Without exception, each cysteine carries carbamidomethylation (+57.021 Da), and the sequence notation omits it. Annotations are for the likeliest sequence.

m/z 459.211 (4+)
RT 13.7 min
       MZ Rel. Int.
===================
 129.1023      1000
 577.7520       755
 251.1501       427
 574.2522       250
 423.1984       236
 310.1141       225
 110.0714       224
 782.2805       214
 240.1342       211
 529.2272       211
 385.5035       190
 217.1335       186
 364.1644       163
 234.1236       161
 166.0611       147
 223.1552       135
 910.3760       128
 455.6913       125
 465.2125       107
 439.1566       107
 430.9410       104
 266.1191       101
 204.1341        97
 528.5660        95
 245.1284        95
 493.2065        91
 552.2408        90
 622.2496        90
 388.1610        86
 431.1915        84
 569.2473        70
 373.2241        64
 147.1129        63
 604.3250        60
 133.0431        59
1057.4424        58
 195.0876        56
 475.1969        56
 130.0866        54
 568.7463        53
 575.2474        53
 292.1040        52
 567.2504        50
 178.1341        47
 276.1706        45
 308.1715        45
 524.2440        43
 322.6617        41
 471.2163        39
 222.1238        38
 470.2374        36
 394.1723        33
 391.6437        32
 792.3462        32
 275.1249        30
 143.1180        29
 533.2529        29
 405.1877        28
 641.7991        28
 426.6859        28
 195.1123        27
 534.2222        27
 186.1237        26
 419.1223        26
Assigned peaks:
y1 +K: 147.1129
y2 +G: 204.1341
y3 +C: 364.1644
y4 +E: 493.2065
y5 +E: 622.2496
y6 +C: 782.2805
y6^2: 391.6437
y7 +K: 910.3760
y7^2: 455.6913
y8 +F: 1057.4424
y8^2: 529.2272
y9^2 +P: 577.7520
y9^3: 385.5035
y10^2 +K: 641.7991
y11^3 +E: 471.2163
y13^2 +GD: 792.3462
y13^3: 528.5660
y14^3 +H: 574.2522
y14^4: 430.9410
b2 +LH: 251.1501
b3 +G: 308.1715
b4 +D: 423.1984
b5 +E: 552.2408
y1-H2O: 129.1023
y1-NH3: 130.0866
y2-H2O: 186.1237
y4-H2O: 475.1969
y9-H2O^2: 568.7463
b4-H2O: 405.1877
a2: 223.1552
a5: 524.2440
internal-HG: 195.0876
internal-PF-CO: 217.1335
internal-PF: 245.1284
internal-FK: 276.1706
internal-HGD: 310.1141
internal-KPF: 373.2241
internal-CEE: 419.1223
internal-HGDE: 439.1566
internal-PFKC: 533.2529
Imm-H: 110.0714
Imm-C(cam): 133.0431
y14^4+i: 431.1915
y9-H2O^2+i: 569.2473
Sequence: LHGDEKPFKCEECGK (very high)
Modifications: only the fixed ones
Formula: C77H120N22O26S2
Calculated monoisotopic mass: 1832.8186 Da
Explained intensity: 82%
Backbone bonds with an ion: 14 of 14
Residues the ladder does not order: none

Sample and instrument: Fragmentation | HCD. Source: synthetic peptides.